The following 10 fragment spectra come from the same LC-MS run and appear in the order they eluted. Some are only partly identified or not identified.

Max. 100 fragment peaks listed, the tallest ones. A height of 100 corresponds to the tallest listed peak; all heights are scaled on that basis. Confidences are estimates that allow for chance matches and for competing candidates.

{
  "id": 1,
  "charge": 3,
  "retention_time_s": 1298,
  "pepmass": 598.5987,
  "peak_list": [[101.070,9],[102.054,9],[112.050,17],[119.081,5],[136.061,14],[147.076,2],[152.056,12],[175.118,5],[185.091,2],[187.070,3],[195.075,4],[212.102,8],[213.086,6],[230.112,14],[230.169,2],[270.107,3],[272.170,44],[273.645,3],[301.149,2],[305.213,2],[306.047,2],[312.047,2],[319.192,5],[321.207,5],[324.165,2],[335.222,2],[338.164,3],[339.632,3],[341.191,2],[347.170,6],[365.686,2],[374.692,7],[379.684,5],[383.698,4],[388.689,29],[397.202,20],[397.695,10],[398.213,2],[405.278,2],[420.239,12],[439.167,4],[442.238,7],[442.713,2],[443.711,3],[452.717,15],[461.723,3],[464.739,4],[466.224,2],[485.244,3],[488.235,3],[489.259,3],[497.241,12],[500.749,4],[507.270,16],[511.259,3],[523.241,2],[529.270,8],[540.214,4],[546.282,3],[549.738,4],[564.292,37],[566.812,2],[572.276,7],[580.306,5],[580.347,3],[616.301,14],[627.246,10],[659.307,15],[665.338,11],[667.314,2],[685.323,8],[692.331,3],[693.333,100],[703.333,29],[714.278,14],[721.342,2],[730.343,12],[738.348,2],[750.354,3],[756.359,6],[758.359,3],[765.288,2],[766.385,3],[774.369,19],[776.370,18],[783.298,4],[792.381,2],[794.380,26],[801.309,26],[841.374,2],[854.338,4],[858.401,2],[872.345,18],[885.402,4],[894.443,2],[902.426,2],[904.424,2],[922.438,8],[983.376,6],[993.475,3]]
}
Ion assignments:
- 101.070: imm. Q
- 102.054: imm. E
- 175.118: y1
- 187.070: int GE
- 212.102: int TQ-H2O
- 230.112: int TQ
- 272.170: y2
- 301.149: int TQA
- 305.213: tag ion
- 341.191: y3-H3PO4
- 420.239: b1
- 439.167: y3
- 442.238: y4-H3PO4
- 489.259: b2-H2O
- 507.270: b2
- 529.270: y5-H3PO4
- 540.214: y4
- 546.282: b3-H2O
- 564.292: b3
- 616.301: y6-H3PO4
- 627.246: y5
- 665.338: a4
- 693.333: b4
- 703.333: y7-H3PO4
- 714.278: y6
- 766.385: a5
- 774.369: y8-H3PO4
- 776.370: b5-H2O
- 783.298: y7-H2O
- 794.380: b5
- 801.309: y7
- 854.338: y8-H2O
- 872.345: y8
- 894.443: a6
- 902.426: y9-H3PO4
- 904.424: b6-H2O
- 922.438: b6
- 983.376: y9-NH3
- 993.475: b7
Interpretation: (+304.21)-DSGETQASSSTS(+79.97)PR
Conf.: near certain, 99%
Next best: n/a

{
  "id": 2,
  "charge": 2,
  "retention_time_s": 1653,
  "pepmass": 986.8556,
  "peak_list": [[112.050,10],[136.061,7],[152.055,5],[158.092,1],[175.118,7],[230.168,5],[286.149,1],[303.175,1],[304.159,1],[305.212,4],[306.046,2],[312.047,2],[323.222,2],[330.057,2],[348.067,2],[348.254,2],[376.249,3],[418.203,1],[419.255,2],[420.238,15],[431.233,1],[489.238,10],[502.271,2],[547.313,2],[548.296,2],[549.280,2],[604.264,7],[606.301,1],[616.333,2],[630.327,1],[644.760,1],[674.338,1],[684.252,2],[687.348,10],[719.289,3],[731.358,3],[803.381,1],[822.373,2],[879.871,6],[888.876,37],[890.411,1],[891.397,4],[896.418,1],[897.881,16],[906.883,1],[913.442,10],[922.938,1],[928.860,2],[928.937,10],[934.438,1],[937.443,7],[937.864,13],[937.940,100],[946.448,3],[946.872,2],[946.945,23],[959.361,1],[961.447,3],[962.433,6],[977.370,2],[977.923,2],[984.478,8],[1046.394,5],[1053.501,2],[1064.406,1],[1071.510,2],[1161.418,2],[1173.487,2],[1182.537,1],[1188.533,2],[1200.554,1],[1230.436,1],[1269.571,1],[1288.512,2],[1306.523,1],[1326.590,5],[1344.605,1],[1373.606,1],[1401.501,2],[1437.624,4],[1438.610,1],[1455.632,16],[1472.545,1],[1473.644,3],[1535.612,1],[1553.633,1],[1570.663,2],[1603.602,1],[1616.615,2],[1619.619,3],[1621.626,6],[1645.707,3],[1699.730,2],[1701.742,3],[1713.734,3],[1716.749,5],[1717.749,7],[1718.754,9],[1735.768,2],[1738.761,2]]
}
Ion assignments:
- 158.092: y1-NH3
- 175.118: y1
- 286.149: y2-H2O
- 304.159: y2
- 305.212: tag ion
- 348.254: a1
- 376.249: b1
- 418.203: y3
- 489.238: y4
- 547.313: b3
- 604.264: y5
- 616.333: b4-H3PO4
- 719.289: y6
- 731.358: b5-H3PO4
- 937.864: precursor-H3PO4²⁺
- 959.361: y8-H2O
- 977.370: y8
- 1046.394: y9-H3PO4
- 1161.418: y10-H3PO4
Interpretation: (+304.21)-AGNS(+79.97)DS(+79.97)EEDDANER
Conf.: very likely, 90%
Next best: n/a

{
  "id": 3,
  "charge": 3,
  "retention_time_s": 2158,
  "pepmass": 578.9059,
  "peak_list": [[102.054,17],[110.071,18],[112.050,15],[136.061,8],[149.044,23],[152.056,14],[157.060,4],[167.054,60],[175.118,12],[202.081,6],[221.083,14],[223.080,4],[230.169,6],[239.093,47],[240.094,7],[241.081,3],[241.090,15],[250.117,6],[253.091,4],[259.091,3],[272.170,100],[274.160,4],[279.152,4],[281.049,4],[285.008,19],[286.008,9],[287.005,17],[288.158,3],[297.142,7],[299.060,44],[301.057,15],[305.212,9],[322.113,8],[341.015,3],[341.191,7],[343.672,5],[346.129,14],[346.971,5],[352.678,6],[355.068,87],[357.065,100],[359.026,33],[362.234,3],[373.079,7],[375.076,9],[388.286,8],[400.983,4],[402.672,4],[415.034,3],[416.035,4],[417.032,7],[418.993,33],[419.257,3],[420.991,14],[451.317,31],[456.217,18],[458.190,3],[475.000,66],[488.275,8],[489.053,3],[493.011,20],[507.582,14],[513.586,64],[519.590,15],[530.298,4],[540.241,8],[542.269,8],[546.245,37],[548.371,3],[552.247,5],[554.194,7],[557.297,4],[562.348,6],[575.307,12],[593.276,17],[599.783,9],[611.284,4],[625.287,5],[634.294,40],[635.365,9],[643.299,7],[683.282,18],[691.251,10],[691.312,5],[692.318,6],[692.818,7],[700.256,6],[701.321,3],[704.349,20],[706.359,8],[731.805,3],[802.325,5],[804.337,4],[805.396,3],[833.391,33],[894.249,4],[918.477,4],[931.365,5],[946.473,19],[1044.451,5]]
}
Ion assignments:
- 102.054: imm. E
- 110.071: imm. H
- 175.118: y1
- 272.170: y2
- 297.142: y5-H3PO4²⁺
- 305.212: tag ion
- 341.191: y3-H3PO4
- 346.129: y5²⁺
- 362.234: b1
- 402.672: y6²⁺
- 419.257: b2
- 456.217: y4-H3PO4
- 458.190: y7-H2O²⁺
- 488.275: b3-H3PO4
- 542.269: b8-H3PO4²⁺
- 546.245: precursor-H3PO4³⁺
- 554.194: y4
- 575.307: b4-H3PO4
- 593.276: y5-H3PO4
- 599.783: b9-H3PO4²⁺
- 683.282: b10-H3PO4²⁺
- 691.251: y5
- 704.349: b5-H3PO4
- 706.359: y6-H3PO4
- 731.805: b11-H3PO4²⁺
- 802.325: b5
- 804.337: y6
- 833.391: b6-H3PO4
- 931.365: b6
- 946.473: b7-H3PO4
- 1044.451: b7
Interpretation: (+304.21)-GGS(+79.97)SEELHDS(+79.97)PR
Conf.: likely, 65%
Next best: (+304.21)-GGSS(+79.97)EELHDS(+79.97)PR - long shot, 30%
The fragments leave the site open.

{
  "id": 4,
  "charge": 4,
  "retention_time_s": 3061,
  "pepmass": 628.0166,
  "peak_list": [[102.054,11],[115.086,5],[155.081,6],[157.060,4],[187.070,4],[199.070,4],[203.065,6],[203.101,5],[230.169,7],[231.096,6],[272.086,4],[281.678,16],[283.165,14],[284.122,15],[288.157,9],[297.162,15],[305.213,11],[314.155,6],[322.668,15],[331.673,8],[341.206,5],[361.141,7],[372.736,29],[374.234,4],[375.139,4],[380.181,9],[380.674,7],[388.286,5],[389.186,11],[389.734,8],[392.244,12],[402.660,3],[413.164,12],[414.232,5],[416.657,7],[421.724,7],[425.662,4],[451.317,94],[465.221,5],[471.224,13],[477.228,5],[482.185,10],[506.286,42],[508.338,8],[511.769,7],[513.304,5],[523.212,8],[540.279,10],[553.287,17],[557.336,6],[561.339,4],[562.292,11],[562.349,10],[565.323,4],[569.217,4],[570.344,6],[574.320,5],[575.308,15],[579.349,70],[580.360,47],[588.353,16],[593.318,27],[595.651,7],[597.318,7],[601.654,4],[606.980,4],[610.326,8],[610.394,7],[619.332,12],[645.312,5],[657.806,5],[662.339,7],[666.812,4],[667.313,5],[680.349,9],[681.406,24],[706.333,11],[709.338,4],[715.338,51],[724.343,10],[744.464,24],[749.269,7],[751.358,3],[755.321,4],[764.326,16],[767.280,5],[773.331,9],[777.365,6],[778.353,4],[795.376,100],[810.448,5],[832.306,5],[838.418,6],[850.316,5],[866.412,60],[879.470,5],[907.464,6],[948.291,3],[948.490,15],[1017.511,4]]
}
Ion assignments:
- 102.054: imm. E
- 155.081: int PG
- 187.070: int DA
- 203.065: int SD
- 203.101: int ET-CO
- 231.096: int ET
- 281.678: y2-H2O²⁺
- 284.122: int DAP
- 305.213: tag ion
- 341.206: y3²⁺
- 392.244: b1
- 413.164: int PGEE
- 451.317: y1
- 506.286: b2
- 562.349: y2-H2O
- 565.323: a3
- 575.308: b3-H2O
- 580.360: y2
- 593.318: b3
- 662.339: b4-H2O
- 680.349: b4
- 681.406: y3
- 773.331: y11-H3PO4²⁺
- 777.365: b5-H2O
- 778.353: b5-NH3
- 795.376: b5
- 810.448: y4
- 838.418: a6
- 866.412: b6
- 879.470: y5-H3PO4
Interpretation: (+304.21)-SNSSDAPGEESS(+79.97)S(+79.97)ETEK(+304.21)
Conf.: toss-up, 45%
Next best: (+304.21)-SNSSDAPGEES(+79.97)SS(+79.97)ETEK(+304.21) - toss-up, 40%; (+304.21)-SNSSDAPGEES(+79.97)S(+79.97)SETEK(+304.21) - long shot, 10%
The fragments leave the site open.

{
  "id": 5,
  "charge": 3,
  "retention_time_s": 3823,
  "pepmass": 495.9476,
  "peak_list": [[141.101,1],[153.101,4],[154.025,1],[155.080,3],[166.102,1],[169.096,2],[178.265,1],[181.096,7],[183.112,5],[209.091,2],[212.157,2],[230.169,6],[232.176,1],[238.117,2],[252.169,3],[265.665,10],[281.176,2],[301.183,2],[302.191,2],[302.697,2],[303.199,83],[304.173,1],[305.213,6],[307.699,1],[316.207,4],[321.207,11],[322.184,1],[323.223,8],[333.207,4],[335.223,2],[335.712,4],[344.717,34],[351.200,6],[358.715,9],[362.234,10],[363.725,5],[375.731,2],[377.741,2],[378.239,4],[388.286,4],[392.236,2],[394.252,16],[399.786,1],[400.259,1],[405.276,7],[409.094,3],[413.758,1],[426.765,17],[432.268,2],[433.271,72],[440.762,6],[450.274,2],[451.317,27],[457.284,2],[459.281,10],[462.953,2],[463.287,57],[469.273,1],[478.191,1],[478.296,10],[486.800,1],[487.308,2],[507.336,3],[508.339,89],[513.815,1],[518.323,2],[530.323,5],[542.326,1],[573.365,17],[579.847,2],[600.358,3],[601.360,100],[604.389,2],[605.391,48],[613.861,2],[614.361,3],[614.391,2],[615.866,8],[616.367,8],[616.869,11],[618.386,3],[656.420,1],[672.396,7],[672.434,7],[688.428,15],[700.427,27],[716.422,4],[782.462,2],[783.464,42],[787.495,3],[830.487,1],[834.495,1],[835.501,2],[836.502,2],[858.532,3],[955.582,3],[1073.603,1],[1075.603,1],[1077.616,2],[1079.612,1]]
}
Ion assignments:
- 141.101: int AP-CO
- 155.080: int PG
- 169.096: int AP
- 303.199: y3²⁺
- 305.213: tag ion
- 344.717: y4-H3PO4²⁺
- 362.234: b1
- 394.252: y5-H3PO4²⁺
- 405.276: a2
- 433.271: b2
- 451.317: y1
- 463.287: precursor-H3PO4³⁺
- 478.296: y7-H3PO4²⁺
- 508.339: y2
- 513.815: y8-H3PO4²⁺
- 530.323: b3
- 573.365: a4
- 601.360: b4
- 605.391: y3
- 672.434: a5
- 688.428: y4-H3PO4
- 700.427: b5
- 783.464: b6-H3PO4
- 787.495: y5-H3PO4
- 858.532: y6-H3PO4
- 955.582: y7-H3PO4
Interpretation: (+304.21)-GAPAVT(+79.97)PGK(+304.21)
Conf.: near certain, 99%
Next best: n/a

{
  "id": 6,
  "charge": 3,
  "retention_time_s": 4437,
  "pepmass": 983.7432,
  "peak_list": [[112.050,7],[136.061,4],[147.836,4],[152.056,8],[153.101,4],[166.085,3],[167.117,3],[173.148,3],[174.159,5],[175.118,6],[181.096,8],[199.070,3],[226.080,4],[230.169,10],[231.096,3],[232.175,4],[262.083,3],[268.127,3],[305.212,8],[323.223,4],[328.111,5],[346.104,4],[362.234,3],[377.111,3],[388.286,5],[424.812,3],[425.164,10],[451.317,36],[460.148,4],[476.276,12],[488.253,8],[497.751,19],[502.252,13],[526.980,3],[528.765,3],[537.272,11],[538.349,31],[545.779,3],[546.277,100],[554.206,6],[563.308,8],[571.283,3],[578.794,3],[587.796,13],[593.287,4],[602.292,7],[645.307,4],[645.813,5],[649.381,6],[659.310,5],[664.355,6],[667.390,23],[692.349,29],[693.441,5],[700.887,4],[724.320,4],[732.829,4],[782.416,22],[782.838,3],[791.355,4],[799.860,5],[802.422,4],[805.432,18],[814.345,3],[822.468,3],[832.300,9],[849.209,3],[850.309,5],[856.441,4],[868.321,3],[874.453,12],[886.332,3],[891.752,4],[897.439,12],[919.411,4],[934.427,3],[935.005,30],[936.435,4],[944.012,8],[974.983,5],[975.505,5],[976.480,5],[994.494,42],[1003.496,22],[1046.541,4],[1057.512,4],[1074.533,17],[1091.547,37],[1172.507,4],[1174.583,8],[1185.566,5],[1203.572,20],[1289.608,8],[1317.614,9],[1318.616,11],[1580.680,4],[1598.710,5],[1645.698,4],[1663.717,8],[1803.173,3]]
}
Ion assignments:
- 262.083: int NM(+15.99)
- 305.212: tag ion
- 328.111: int PDD
- 362.234: b1
- 377.111: int NM(+15.99)D
- 425.164: int PPDD
- 451.317: y1
- 476.276: b2
- 497.751: y6²⁺
- 537.272: y7-H2O²⁺
- 538.349: y2
- 546.277: y7²⁺
- 554.206: int PPDDE
- 563.308: b3
- 587.796: y8-H3PO4²⁺
- 645.307: y9-H3PO4²⁺
- 645.813: y9-H3PO4²⁺+i
- 649.381: y3-H2O
- 664.355: a4
- 667.390: y3
- 692.349: b4
- 782.416: y4
- 805.432: b5
- 874.453: b6-H3PO4
- 897.439: y5
- 976.480: y6-H2O
- 994.494: y6
- 1003.496: b7-H3PO4
- 1074.533: b8-H3PO4
- 1091.547: y7
- 1172.507: b8
- 1174.583: y8-H3PO4
- 1203.572: b9-H3PO4
- 1289.608: y9-H3PO4
- 1317.614: b10-H3PO4
- 1318.616: b10-H3PO4+i
Interpretation: (+304.21)-GNSELS(+79.97)EAENM(+15.99)DT(+79.97)PPDDESK(+304.21)
Conf.: near certain, 99%
Next best: n/a

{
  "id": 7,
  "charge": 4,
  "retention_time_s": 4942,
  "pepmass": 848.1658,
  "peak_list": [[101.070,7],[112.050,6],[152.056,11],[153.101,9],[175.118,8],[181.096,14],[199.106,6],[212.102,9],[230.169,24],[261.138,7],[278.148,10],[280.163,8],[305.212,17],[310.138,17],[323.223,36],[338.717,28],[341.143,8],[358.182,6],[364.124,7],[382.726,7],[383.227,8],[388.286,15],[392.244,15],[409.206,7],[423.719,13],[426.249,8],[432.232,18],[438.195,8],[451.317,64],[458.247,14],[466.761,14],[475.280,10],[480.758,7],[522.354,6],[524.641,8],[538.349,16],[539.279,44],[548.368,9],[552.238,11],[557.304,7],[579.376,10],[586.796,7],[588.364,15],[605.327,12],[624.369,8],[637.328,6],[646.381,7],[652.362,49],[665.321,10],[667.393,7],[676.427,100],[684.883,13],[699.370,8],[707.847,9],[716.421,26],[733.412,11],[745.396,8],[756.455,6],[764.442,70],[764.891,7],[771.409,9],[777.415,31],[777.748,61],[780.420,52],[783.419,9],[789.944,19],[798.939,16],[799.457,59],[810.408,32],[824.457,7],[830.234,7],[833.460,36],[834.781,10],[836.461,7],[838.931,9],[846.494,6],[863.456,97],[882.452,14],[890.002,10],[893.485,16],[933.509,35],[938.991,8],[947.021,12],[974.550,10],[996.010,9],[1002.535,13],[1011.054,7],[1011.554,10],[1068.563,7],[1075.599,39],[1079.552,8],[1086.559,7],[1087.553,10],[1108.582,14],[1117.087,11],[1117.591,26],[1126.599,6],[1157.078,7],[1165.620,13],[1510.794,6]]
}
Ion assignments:
- 101.070: imm. Q
- 305.212: tag ion
- 310.138: int PPD
- 338.717: y3²⁺
- 341.143: int PDQ
- 392.244: b1
- 438.195: int PPDQ
- 451.317: y1
- 475.280: b2-CH4SO
- 539.279: b2
- 552.238: int PPDQN
- 579.376: y2
- 588.364: b3-CH4SO
- 624.369: a3
- 652.362: b3
- 665.321: int PPDQNL
- 676.427: y3
- 716.421: b4-CH4SO
- 780.420: b4
- 789.944: y9-H3PO4²⁺
- 833.460: y10-H3PO4²⁺
- 836.461: y4
- 838.931: y9²⁺
- 863.456: b5-H3PO4
- 882.452: y10²⁺
- 890.002: y11-H3PO4²⁺
- 933.509: y5
- 938.991: y11²⁺
- 947.021: y12-H3PO4²⁺
- 996.010: y12²⁺
- 1002.535: y6-H3PO4
- 1011.054: y13-H3PO4²⁺
- 1011.554: y13-H3PO4²⁺+i
- 1068.563: y14-H3PO4²⁺
- 1117.087: y15-H3PO4²⁺
- 1117.591: y15-H3PO4²⁺+i
- 1157.078: y15-H2O²⁺
- 1165.620: y16-H3PO4²⁺
Interpretation: (+304.21)-SM(+15.99)LQT(+79.97)PPDQNLSGSK(+304.21)S(+79.97)PC(+57.02)PQK(+304.21) as its M+1 isotope
Conf.: very likely, 95%
Next best: n/a

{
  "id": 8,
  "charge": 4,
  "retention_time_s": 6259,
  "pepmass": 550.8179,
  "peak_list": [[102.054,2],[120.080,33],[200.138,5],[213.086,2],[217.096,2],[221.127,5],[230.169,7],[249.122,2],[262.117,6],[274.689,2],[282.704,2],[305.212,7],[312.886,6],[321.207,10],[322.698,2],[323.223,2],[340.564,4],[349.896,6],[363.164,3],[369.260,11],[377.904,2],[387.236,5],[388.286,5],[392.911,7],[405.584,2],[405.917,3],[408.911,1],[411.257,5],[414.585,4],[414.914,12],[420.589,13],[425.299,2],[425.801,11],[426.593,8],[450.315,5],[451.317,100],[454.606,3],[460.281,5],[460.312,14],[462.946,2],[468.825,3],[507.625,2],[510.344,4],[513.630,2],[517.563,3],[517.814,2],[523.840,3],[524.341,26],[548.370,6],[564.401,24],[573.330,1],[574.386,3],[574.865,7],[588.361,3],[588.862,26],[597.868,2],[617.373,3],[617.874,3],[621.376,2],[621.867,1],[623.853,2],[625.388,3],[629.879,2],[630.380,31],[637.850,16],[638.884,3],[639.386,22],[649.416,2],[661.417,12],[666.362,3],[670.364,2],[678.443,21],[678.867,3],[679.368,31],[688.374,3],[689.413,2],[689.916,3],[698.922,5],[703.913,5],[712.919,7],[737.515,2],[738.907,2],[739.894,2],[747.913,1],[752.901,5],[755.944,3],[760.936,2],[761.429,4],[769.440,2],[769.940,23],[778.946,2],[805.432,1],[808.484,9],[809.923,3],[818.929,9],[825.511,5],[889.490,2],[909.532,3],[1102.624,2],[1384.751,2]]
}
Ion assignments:
- 102.054: imm. E
- 120.080: imm. F
- 221.127: int TF-CO
- 249.122: int TF
- 262.117: int FN
- 282.704: y2²⁺
- 305.212: tag ion
- 363.164: int TFN
- 369.260: b1²⁺
- 425.801: b2²⁺
- 451.317: y1
- 460.312: b3-H3PO4²⁺
- 524.341: b4-H3PO4²⁺
- 564.401: y2
- 573.330: b4²⁺
- 588.862: b5-H3PO4²⁺
- 637.850: b5²⁺
- 639.386: b6-H3PO4²⁺
- 661.417: y3-NH3
- 678.443: y3
- 679.368: b6-H2O²⁺
- 688.374: b6²⁺
- 712.919: b7-H3PO4²⁺
- 737.515: b1
- 752.901: b7-H2O²⁺
- 769.940: b8-H3PO4²⁺
- 808.484: y4-NH3
- 809.923: b8-H2O²⁺
- 818.929: b8²⁺
- 825.511: y4
- 909.532: y5-NH3
Interpretation: (+304.21)-K(+304.21)LS(+79.97)QETFNIK(+304.21)
Conf.: near certain, 99%
Next best: n/a

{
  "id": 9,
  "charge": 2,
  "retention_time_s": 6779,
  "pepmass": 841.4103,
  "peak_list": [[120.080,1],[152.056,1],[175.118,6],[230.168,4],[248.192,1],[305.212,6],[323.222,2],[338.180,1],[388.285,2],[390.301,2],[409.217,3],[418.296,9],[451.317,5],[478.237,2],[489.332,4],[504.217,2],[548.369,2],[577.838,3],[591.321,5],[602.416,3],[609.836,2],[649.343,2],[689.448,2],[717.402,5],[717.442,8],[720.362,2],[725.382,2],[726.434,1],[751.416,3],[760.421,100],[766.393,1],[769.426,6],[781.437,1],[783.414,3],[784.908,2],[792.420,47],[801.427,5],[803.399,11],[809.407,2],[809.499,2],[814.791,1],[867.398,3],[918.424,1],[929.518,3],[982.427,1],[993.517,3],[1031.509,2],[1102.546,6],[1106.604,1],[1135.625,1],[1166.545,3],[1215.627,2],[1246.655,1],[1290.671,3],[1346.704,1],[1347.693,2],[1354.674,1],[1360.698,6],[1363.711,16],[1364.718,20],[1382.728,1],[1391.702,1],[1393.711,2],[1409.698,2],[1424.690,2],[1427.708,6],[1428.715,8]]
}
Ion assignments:
- 175.118: y1
- 305.212: tag ion
- 338.180: y2
- 390.301: a1
- 409.217: y3
- 418.296: b1
- 478.237: y4-H3PO4
- 489.332: b2
- 591.321: y5-H3PO4
- 602.416: b3
- 689.448: a4
- 717.442: b4
- 720.362: y6-H3PO4
- 792.420: precursor-H3PO4²⁺
- 809.407: precursor-CH4SO²⁺
- 867.398: y7-H3PO4
- 929.518: b6-CH4SO
- 982.427: y8-H3PO4
- 993.517: b6
- 1106.604: b7
- 1166.545: y10-H3PO4
- 1246.655: b9-H3PO4
Interpretation: (+304.21)-LALDM(+15.99)EIS(+79.97)AYR
Conf.: near certain, 99%
Next best: n/a

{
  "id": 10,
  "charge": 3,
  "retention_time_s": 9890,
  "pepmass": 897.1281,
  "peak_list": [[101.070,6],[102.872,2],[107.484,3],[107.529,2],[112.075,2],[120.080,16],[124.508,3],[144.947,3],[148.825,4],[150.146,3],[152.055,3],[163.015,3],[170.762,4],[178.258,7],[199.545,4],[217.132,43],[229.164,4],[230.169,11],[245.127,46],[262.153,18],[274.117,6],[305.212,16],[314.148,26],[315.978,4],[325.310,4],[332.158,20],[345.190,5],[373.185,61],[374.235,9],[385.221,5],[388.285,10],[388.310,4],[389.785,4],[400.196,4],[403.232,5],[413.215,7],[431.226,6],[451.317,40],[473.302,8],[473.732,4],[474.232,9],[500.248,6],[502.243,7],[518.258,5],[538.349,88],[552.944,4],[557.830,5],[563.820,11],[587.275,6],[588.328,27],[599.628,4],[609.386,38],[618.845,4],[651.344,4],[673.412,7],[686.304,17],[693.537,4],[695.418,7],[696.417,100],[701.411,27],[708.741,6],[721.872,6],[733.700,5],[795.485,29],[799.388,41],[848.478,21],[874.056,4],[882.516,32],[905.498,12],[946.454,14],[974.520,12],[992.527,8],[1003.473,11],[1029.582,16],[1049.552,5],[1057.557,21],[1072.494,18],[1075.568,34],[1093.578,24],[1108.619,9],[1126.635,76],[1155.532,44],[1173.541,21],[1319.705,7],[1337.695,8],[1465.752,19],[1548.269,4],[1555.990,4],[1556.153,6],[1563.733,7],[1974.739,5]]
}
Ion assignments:
- 101.070: imm. Q
- 120.080: imm. F
- 217.132: int PF-CO
- 245.127: int PF
- 305.212: tag ion
- 314.148: int PFS-H2O
- 332.158: int PFS
- 373.185: int PFQ
- 431.226: int PFSV
- 451.317: y1
- 473.302: b2-H3PO4
- 474.232: int TPFQ
- 518.258: int PFSVS
- 538.349: y2
- 563.820: y8²⁺
- 588.328: b3-H3PO4
- 609.386: y3
- 618.845: y9-H2O²⁺
- 686.304: b3
- 696.417: y4
- 701.411: b4-H3PO4
- 795.485: y5
- 799.388: b4
- 848.478: b5-H3PO4
- 882.516: y6
- 905.498: b6-H3PO4
- 946.454: b5
- 992.527: b7-H3PO4
- 1003.473: b6
- 1029.582: y7
- 1072.494: b7-H2O
- 1093.578: b8-H3PO4
- 1108.619: y8-H2O
- 1126.635: y8
- 1173.541: b8-H2O
- 1337.695: b10-H3PO4
- 1465.752: b11-H3PO4
- 1563.733: b11
Interpretation: (+304.21)-S(+79.97)VDIFGSTPFQPFSVSASK(+304.21)
Conf.: near certain, 98%
Next best: n/a

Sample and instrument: TMT-labelled peptides enriched for phosphopeptides (pS/pT/pY), fractionated, analysed by LC-MS with a 180 min gradient. Experimental condition: fraction: 1. Protease used: trypsin. Fragmentation | HCD.